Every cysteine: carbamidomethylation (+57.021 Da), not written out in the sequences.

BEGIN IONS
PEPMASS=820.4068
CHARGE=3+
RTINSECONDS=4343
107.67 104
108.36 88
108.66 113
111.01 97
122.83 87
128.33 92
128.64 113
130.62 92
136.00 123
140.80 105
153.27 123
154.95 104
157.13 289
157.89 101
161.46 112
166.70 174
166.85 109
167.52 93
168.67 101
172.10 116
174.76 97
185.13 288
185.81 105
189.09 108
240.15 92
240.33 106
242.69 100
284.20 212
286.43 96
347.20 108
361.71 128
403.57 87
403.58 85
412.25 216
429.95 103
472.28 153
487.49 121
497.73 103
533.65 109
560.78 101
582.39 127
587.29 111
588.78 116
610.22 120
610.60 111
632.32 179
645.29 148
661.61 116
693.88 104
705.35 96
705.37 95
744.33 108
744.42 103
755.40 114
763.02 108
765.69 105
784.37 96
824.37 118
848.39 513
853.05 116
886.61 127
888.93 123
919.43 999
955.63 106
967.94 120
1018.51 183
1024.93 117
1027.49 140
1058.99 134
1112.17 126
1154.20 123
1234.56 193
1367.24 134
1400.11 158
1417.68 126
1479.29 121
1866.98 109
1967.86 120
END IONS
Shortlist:
1) AIVAGDEVIQEVDTVASECPSLR with an M+1 precursor - fairly high
Elemental formula: C103H172N28O39S
Calculated monoisotopic mass: 2457.2057 Da
Share of listed intensity explained: 32%
Backbone bonds with an ion: 10 of 22
Order taken from the database: A1-I2, A4-G5, D6-V8, I9-V12, D13-T14, S17-E18, P20-R23
Labelled peaks:
157.13	a2
185.13	b2
284.20	b3
412.25	b5
472.28	y4
632.32	y5
744.33	y6-NH3
755.40	b8
848.39	y7
919.43	y8
1018.51	y9
1234.56	y11

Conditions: This sample is of Homo sapiens origin. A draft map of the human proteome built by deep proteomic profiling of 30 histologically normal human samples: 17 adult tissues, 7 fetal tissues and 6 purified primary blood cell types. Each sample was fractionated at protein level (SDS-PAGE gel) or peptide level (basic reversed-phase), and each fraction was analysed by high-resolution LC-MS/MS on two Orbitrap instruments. Sample conditions: clinical group: histologically normal; time: adult; material: liver; extract: basic reversed-phase peptide fractionation; method: basic reversed-phase fractionation, LTQ Orbitrap Velos; fraction: 22. Proteins were proteolysed with trypsin. Ions fragmented via HCD.